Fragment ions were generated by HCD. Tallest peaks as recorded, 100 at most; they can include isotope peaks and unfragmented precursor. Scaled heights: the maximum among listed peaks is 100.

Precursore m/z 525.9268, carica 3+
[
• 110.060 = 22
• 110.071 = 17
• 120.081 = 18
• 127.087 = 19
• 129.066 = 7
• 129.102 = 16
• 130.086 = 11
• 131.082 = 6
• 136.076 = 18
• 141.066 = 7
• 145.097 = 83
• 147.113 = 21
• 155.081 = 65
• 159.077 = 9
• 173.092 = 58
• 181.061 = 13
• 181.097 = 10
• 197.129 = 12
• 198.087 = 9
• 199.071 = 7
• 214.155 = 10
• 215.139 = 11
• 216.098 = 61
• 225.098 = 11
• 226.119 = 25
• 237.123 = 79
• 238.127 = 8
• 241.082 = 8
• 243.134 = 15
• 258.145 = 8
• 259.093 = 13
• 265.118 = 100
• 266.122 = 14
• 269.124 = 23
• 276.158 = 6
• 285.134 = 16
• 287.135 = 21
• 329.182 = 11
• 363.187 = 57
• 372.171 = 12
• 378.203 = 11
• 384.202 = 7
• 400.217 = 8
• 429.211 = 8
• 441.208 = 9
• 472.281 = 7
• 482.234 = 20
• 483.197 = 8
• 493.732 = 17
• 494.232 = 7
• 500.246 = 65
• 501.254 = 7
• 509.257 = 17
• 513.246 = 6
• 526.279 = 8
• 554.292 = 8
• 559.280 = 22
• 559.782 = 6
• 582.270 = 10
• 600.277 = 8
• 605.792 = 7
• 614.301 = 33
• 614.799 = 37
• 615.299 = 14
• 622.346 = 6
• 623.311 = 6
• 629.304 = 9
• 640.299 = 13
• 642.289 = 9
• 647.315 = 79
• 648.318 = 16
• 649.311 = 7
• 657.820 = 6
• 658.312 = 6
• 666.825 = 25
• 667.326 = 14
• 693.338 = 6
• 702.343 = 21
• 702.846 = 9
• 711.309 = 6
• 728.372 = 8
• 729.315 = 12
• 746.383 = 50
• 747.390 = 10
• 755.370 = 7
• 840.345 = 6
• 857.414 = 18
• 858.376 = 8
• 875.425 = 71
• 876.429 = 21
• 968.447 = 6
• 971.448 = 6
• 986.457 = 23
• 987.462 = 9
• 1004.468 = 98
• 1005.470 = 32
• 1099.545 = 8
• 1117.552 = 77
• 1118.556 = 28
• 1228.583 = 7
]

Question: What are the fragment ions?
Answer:
110.071  immonium H
120.081  immonium F
129.102  y1-H2O
130.086  y1-NH3
131.082  AS-CO internal
141.066  AS-H2O internal
145.097  a2
147.113  y1
155.081  b2-H2O
159.077  AS internal
173.092  b2
198.087  SQ-H2O internal
215.139  LE-CO internal
216.098  SQ internal
225.098  HS internal
226.119  b3-H2O
241.082  EE-H2O internal
243.134  LE internal
258.145  y2-H2O
259.093  EE internal
269.124  ASQ-H2O internal
276.158  y2
285.134  FH internal
287.135  ASQ internal
329.182  SQL internal
363.187  y3
384.202  VFH internal
400.217  ASQL internal
429.211  y7-H2O 2+
441.208  b5-H2O
482.234  y4-H2O
493.732  y8-H2O 2+
494.232  y8-H2O 2+ isotope
500.246  y4
501.254  y4 isotope
513.246  EVFH internal
554.292  b6-H2O
559.280  y9 2+
559.782  y9 2+ isotope
614.301  y10-H2O 2+
614.799  y10-NH3 2+
615.299  y10-NH3 2+ isotope
623.311  y10 2+
629.304  y5-H2O
647.315  y5
648.318  y5 isotope
657.820  y11-H2O 2+
658.312  y11-NH3 2+
666.825  y11 2+
667.326  y11 2+ isotope
693.338  y12-H2O 2+
702.343  y12 2+
702.846  y12 2+ isotope
728.372  y6-H2O
746.383  y6
747.390  y6 isotope
857.414  y7-H2O
875.425  y7
876.429  y7 isotope
986.457  y8-H2O
987.462  y8-H2O isotope
1004.468  y8
1005.470  y8 isotope
1099.545  y9-H2O
1117.552  y9
1118.556  y9 isotope
1228.583  y10-NH3

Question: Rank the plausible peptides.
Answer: ATASQLEEVFHSEK [almost certain]

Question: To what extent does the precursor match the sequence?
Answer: The calculated value is m/z 525.9265, and the resulting error is +0.6 ppm.

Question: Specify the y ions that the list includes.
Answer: y1, y2, y3, y4, y5, y6, y7, y8, y9, y10, y11 and y12.

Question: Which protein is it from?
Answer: Serpin B13 (SERPINB13, Q9UIV8), residues 48 to 61.

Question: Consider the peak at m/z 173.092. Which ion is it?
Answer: m/z 173.092 represents b2, namely the first 2 residues (AT), charge 1+.